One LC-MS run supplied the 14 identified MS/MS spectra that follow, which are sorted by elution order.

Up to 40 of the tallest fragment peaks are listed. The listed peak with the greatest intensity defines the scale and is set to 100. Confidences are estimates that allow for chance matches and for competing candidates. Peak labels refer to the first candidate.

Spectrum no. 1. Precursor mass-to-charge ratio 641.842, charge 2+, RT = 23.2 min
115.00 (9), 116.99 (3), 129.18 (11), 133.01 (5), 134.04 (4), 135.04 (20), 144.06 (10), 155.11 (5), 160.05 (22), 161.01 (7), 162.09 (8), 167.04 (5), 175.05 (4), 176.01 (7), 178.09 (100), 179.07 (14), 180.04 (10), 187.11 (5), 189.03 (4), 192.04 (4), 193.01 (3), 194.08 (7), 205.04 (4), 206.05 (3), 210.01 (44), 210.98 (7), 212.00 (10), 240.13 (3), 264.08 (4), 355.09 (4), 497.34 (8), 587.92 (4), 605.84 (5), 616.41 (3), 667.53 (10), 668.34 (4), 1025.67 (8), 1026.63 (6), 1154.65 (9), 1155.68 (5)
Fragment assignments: y4 at 497.34, y6 +GI at 667.53, y10 at 1025.67, y11 +E at 1154.65, b6 at 616.41, y1-H2O at 129.18, b2-H2O at 240.13, b4-NH3 at 355.09, y6 isotope at 668.34, y10 isotope at 1026.63, y11 isotope at 1155.68
Possible peptides:
1. KEGGEDGIPRPK (very likely, 90%)
Elemental formula: C54H91N17O19; Bond coverage: 4 of 11; Order not shown by the fragments: G3-D6, G7-I8, P9-K12

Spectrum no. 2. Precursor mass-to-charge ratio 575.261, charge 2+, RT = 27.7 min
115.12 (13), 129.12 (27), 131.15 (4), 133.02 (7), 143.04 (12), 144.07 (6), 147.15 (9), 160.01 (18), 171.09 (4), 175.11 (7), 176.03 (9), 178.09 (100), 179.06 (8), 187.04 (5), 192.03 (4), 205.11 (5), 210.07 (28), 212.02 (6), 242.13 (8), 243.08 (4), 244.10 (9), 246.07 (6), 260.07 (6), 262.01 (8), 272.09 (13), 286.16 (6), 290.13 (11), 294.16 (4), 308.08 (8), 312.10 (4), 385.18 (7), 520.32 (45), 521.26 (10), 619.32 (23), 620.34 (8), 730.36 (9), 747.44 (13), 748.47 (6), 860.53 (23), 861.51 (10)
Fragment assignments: y1 +R at 175.11, y4 +GC[+57.0215]Q at 520.32, y5 +V at 619.32, y6 +Q at 747.44, y7 +L at 860.53, b2 +EC[+57.0215] at 290.13, y2-NH3 at 286.16, y6-NH3 at 730.36, b2-H2O at 272.09, b3-H2O at 385.18, a2 at 262.01, y4 isotope at 521.26, y5 isotope at 620.34, y6 isotope at 748.47, y7 isotope at 861.51
Possible peptides:
1. EC[+57.0215]LQVGC[+57.0215]QR (near certain, 99%)
Elemental formula: C44H76N16O16S2; Bond coverage: 5 of 8; Order not shown by the fragments: E1-C2, G6-Q8

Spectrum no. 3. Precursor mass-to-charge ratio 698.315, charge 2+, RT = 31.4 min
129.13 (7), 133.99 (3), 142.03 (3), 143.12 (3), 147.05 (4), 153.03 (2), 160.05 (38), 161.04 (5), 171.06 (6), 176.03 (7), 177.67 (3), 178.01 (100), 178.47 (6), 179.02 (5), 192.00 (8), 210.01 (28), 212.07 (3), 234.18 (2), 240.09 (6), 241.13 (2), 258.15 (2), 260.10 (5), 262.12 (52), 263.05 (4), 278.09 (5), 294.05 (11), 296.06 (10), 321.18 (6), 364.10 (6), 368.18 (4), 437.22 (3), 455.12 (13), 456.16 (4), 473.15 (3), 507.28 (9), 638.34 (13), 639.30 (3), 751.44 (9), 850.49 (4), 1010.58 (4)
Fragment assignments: y1 +K at 147.05, y2 +S at 234.18, y3 +S at 321.18, y5 +GE at 507.28, y6 +M at 638.34, y7 +I at 751.44, y8 +V at 850.49, y9 +C[+57.0215] at 1010.58, b2 +EQ at 258.15, y1-H2O at 129.13, b2-H2O at 240.09, b3-H2O at 368.18, y6 isotope at 639.30
Possible peptides:
1. EQQC[+57.0215]VIMGESSK (very likely, 90%)
Elemental formula: C55H94N16O22S2; Bond coverage: 9 of 11; Order not shown by the fragments: E1-Q2, G8-E9

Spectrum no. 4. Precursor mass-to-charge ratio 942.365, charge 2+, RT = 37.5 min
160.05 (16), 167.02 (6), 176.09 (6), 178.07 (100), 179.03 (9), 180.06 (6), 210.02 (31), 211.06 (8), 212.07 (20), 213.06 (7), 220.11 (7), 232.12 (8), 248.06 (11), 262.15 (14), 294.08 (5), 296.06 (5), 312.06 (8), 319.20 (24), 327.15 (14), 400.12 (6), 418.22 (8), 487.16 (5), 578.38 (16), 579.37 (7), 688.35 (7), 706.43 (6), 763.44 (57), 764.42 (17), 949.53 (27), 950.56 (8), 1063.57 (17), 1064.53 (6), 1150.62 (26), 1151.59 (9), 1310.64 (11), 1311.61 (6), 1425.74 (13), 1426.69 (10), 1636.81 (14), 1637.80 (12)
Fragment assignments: y2 +GR at 232.12, y3 +S at 319.20, y4 +V at 418.22, y5 +C[+57.0215] at 578.38, y6 +Q at 706.43, y7 +G at 763.44, y8 +W at 949.53, y9 +N at 1063.57, y10 +S at 1150.62, y11 +C[+57.0215] at 1310.64, y12 +D at 1425.74, y14 +PN at 1636.81, b2 +SC[+57.0215] at 248.06, y6-H2O at 688.35, b3-H2O at 327.15, a2 at 220.11, y5 isotope at 579.37, y7 isotope at 764.42, y8 isotope at 950.56, y9 isotope at 1064.53, y10 isotope at 1151.59, y11 isotope at 1311.61, y12 isotope at 1426.69, y14 isotope at 1637.80
Possible peptides:
1. SC[+57.0215]PNDC[+57.0215]SNWGQC[+57.0215]VSGR (near certain, 99%)
Elemental formula: C72H110N26O28S3; Bond coverage: 12 of 15; Order not shown by the fragments: S1-C2, P3-N4, G15-R16

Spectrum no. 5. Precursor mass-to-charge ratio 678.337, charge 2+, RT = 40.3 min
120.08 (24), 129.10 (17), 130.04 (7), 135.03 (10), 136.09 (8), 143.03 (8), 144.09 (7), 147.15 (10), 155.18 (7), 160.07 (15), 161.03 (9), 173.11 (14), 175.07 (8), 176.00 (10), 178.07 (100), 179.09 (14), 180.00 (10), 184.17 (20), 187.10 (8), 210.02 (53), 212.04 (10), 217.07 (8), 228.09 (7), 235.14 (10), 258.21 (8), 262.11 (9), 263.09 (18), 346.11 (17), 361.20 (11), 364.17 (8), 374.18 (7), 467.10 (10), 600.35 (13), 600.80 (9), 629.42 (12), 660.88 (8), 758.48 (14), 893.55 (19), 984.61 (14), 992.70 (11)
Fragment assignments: y1 +K at 147.15, y3 +TL at 361.20, y9 at 893.55, y10 +V at 992.70, b2 +FD at 263.09, b3 +T at 364.17, y1-H2O at 129.10, b3-H2O at 346.11, a2 at 235.14
Possible peptides:
1. FDTVSESGTATLK (very likely, 90%)
Elemental formula: C58H94N14O23; Bond coverage: 5 of 12; Order not shown by the fragments: F1-D2, S5-A10, T11-L12

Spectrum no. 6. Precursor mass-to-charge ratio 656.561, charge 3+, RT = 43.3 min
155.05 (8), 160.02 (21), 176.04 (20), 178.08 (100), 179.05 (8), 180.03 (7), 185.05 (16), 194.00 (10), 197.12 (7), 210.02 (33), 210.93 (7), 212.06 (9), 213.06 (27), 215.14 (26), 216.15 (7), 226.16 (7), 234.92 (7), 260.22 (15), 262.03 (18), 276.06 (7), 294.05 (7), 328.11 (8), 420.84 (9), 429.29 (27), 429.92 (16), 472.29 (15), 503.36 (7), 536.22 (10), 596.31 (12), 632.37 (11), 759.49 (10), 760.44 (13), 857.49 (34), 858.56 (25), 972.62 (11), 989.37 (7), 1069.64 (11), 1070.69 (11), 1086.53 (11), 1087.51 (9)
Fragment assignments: y4 at 596.31, y5 +Y at 759.49, y7 +DD at 989.37, y8 +P at 1086.53, b2 +C[+57.0215]D at 276.06, b4 +ME at 536.22, y6-NH3 at 857.49, y8 isotope at 1087.51
Possible peptides:
1. C[+57.0215]DMEVSC[+57.0215]PDDYTC[+57.0215]C[+57.0215]R (very likely, 90%)
Elemental formula: C74H114N22O31S5; Bond coverage: 6 of 14; Order not shown by the fragments: C1-D2, M3-E4, V5-C7, T12-R15

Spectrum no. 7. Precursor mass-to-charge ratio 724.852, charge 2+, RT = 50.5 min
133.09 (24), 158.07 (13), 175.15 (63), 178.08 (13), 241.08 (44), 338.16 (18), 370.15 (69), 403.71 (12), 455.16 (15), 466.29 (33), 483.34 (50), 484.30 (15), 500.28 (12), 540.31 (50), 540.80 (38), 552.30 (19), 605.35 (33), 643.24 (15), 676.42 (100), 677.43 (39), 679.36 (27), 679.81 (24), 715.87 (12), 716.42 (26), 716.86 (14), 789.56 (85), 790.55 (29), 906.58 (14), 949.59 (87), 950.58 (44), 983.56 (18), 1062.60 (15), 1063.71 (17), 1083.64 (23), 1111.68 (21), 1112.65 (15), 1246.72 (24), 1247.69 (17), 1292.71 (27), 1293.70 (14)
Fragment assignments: y1 +R at 175.15, y2 +Y at 338.16, y3 +Q at 466.29, y6++ +LAR at 403.71, y8++ +LC[+57.0215] at 540.31, b2 +[-17.0265]-QE at 241.08, b3 +E at 370.15, b4 +L at 483.34, b5 +C[+57.0215] at 643.24, b8 +LAR at 983.56, b9 +Q at 1111.68, y1-NH3 at 158.07, y5-NH3 at 676.42, y8-NH3 at 1062.60, a4 at 455.16, prec-H2O++ at 715.87, b4 isotope at 484.30, y5-NH3 isotope at 677.43, b9 isotope at 1112.65
Possible peptides:
1. [-17.0265]-QEELC[+57.0215]LARQYR (near certain, 99%)
Elemental formula: C61H97N19O20S; Bond coverage: 7 of 10; Order not shown by the fragments: Q1-E2, L6-R8

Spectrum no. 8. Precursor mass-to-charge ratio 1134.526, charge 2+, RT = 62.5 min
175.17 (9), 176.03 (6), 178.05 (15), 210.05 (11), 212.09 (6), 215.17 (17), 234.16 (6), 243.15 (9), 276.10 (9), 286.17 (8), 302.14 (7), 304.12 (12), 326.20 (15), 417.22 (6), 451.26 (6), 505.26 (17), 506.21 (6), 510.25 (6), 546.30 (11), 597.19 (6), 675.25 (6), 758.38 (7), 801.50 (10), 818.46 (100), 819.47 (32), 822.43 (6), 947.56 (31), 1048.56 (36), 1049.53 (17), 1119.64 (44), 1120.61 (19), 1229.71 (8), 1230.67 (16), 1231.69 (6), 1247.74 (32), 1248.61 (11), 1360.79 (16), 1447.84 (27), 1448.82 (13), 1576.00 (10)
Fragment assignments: y1 +R at 175.17, y4 +AC[+57.0215]V at 505.26, y7 +PSE at 818.46, y8 +E at 947.56, y9 +T at 1048.56, y10 +A at 1119.64, y11 +Q at 1247.74, y12 +L at 1360.79, y13 +S at 1447.84, y14 +Q at 1576.00, b2 +EI at 243.15, b5 +TSD at 546.30, y3-NH3 at 417.22, y7-NH3 at 801.50, y11-H2O at 1229.71, y11-NH3 at 1230.67, b3-H2O at 326.20, a2 at 215.17, y4 isotope at 506.21, y7 isotope at 819.47, y9 isotope at 1049.53, y10 isotope at 1120.61, y11-NH3 isotope at 1231.69, y11 isotope at 1248.61, y13 isotope at 1448.82
Possible peptides:
1. EITSDFQSLQATEPSEAC[+57.0215]VR (near certain, 99%)
Elemental formula: C94H150N26O37S; Bond coverage: 12 of 19; Order not shown by the fragments: E1-I2, T3-D5, P14-E16, A17-V19

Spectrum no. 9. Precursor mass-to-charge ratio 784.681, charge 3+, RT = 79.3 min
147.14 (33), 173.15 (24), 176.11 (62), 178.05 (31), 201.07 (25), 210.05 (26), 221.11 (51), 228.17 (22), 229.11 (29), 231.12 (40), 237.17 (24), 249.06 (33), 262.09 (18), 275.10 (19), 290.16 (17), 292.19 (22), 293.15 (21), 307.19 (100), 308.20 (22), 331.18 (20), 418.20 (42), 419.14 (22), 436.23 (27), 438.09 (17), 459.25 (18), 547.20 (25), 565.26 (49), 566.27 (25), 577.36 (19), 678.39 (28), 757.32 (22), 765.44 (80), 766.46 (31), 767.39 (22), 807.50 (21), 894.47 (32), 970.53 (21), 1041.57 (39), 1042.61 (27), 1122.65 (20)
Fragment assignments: y1 +K at 147.14, y2 +C[+57.0215] at 307.19, y3 +E at 436.23, y4 +E at 565.26, y5 +L at 678.39, y6 +S at 765.44, y7 +E at 894.47, y8 +F at 1041.57, b2 +FT at 249.06, b9 at 970.53, y2-NH3 at 290.16, y3-H2O at 418.20, y4-H2O at 547.20, b2-H2O at 231.12, a2 at 221.11, y6 isotope at 766.46, y8 isotope at 1042.61
Possible peptides:
1. FTYGGC[+57.0215]LGNLNNFESLEEC[+57.0215]K (near certain, 99%)
Elemental formula: C101H150N26O35S2; Bond coverage: 10 of 19; Order not shown by the fragments: F1-T2, Y3-N9, L10-N12

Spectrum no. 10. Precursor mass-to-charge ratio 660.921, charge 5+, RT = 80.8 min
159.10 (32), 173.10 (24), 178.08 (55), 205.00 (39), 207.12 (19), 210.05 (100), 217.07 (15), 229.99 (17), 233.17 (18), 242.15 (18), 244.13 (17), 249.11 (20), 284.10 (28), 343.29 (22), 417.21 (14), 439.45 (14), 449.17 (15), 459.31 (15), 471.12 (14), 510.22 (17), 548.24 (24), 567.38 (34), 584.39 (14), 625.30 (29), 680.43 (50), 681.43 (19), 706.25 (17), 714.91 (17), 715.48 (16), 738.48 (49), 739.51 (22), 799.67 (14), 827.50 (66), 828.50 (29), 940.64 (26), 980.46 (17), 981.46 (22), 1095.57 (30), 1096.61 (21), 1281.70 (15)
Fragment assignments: y4 at 625.30, y5 +L at 738.48, b3 +AVA at 242.15, b8 at 827.50, b9 +L at 940.64, b9++ at 471.12, b12 +VEL at 1281.70, b13++ +E at 706.25, y7-NH3 at 980.46, W immonium at 159.10, y5 isotope at 739.51, b8 isotope at 828.50
Possible peptides:
1. AVADGYHLLVELEDMGPAFQFC[+57.0215]VLYWEK (very likely, 90%)
Elemental formula: C154H222N34O43S2; Bond coverage: 7 of 27; Order not shown by the fragments: A1-A3, D4-L8, V10-L12, D14-V23, Y25-K28

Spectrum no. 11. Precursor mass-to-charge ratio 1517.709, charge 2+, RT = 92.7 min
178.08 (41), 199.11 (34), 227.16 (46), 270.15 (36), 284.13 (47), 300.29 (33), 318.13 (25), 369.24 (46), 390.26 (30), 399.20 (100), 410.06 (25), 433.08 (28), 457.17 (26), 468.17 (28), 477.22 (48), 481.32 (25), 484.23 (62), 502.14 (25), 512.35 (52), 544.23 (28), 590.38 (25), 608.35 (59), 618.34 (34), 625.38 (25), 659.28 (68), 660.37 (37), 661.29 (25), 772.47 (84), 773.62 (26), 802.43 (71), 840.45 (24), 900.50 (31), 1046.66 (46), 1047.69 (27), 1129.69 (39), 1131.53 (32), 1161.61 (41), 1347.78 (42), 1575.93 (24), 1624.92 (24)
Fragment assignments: y4 at 390.26, y5 +S at 477.22, y6 +M at 608.35, y8 +GH at 802.43, b4 at 399.20, b5 +L at 512.35, b6 +F at 659.28, b7 +L at 772.47, b8 +Q at 900.50, b10 +DN at 1129.69, y6-H2O at 590.38, b6 isotope at 660.37, b7 isotope at 773.62
Possible peptides:
1. DPEGLFLQDNIVAEFSVDENGHMSATAK (very likely, 90%)
Elemental formula: C131H200N34O47S; Bond coverage: 10 of 27; Order not shown by the fragments: D1-G4, D9-N10, I11-N20, G21-H22, A25-K28

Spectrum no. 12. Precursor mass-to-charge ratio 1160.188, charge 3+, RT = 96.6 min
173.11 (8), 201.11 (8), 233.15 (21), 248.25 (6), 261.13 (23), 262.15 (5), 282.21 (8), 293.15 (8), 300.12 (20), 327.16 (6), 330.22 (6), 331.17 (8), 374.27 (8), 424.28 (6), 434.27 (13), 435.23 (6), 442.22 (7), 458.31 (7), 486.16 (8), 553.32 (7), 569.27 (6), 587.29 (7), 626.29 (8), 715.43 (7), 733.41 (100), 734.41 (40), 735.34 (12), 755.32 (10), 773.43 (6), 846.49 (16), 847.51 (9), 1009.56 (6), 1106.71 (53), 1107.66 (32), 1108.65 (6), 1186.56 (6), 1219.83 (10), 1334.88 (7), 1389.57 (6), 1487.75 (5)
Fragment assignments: y2 +TK at 248.25, y3 +W at 434.27, y6 +PSD at 733.41, y7 +L at 846.49, y8 +Y at 1009.56, y9 +P at 1106.71, y10 +L at 1219.83, y11 +D at 1334.88, b3 +SDP at 300.12, b5 +YY at 626.29, b6 +E at 755.32, b13 at 1487.75, y6-H2O at 715.43, b3-H2O at 282.21, y6 isotope at 734.41, y7 isotope at 847.51, y9 isotope at 1107.66
Possible peptides:
1. SDPYYENC[+57.0215]C[+57.0215]AGAVLSLESGADLPYLPSDWTK (very likely, 90%)
Elemental formula: C153H224N36O53S2; Bond coverage: 12 of 30; Order not shown by the fragments: S1-P3, N7-V13, L14-A20, P26-D28, T30-K31

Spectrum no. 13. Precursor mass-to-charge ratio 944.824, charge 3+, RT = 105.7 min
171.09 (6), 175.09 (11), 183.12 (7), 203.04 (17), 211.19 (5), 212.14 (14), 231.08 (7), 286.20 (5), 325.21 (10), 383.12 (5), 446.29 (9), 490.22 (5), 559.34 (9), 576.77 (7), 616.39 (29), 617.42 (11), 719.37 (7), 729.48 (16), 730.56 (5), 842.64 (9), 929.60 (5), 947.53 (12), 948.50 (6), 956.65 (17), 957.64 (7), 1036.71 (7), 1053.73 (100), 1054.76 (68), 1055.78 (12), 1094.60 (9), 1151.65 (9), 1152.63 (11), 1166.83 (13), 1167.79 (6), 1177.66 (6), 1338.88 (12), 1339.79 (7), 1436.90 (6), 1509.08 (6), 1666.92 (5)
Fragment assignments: y1 +R at 175.09, y4 +VGD at 446.29, y5 +L at 559.34, y6 +G at 616.39, y7 +L at 729.48, y8 +L at 842.64, y9 +N at 956.65, y10 +P at 1053.73, y11 +L at 1166.83, y13 +GD at 1338.88, y15 +GL at 1509.08, b2 +TE at 231.08, b11 at 1177.66, b16 at 1666.92, y10-NH3 at 1036.71, a2 at 203.04, y6 isotope at 617.42, y7 isotope at 730.56, y9 isotope at 957.64, y10 isotope at 1054.76, y11 isotope at 1167.79, y13 isotope at 1339.79
Possible peptides:
1. TEPLGDLHNEAFGLGDLPNLLGLVGDR (near certain, 99%)
Elemental formula: C125H198N34O41; Bond coverage: 13 of 26; Order not shown by the fragments: T1-E2, P3-A11, G13-L14, G15-D16, V24-D26

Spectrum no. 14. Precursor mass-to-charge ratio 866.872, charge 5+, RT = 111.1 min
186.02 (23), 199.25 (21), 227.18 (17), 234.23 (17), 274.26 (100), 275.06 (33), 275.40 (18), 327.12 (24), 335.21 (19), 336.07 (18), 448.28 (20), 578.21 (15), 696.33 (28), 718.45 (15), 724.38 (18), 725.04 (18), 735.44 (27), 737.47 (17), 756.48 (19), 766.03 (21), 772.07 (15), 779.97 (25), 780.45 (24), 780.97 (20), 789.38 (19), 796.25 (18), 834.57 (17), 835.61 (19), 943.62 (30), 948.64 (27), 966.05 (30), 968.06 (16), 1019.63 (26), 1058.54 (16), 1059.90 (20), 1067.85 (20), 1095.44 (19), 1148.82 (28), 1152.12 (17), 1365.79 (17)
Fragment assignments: y2 +SK at 234.23, y3 +T at 335.21, y4 +L at 448.28, y5++ +V at 274.26, y7 +ST at 735.44, y8 +V at 834.57, y9 +N at 948.64, y10 +A at 1019.63, y18++ at 966.05, b2 +LL at 227.18, b11 at 1148.82, b14++ +C[+57.0215]HL at 779.97, y7-NH3 at 718.45, a2 at 199.25, a8 at 835.61
Possible peptides:
1. LLSHSLLVTLAC[+57.0215]HLPNDFTPAVHASLDKFLANVSTVLTSK (very likely, 90%)
Elemental formula: C196H317N51O57S; Bond coverage: 12 of 39; Order not shown by the fragments: S3-A11, C12-L14, P15-V22, H23-L30, S34-T35, S39-K40

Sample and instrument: Enzyme: trypsin. Ions fragmented via HCD. Low-resolution MS/MS; allow 0.5 m/z on fragment masses.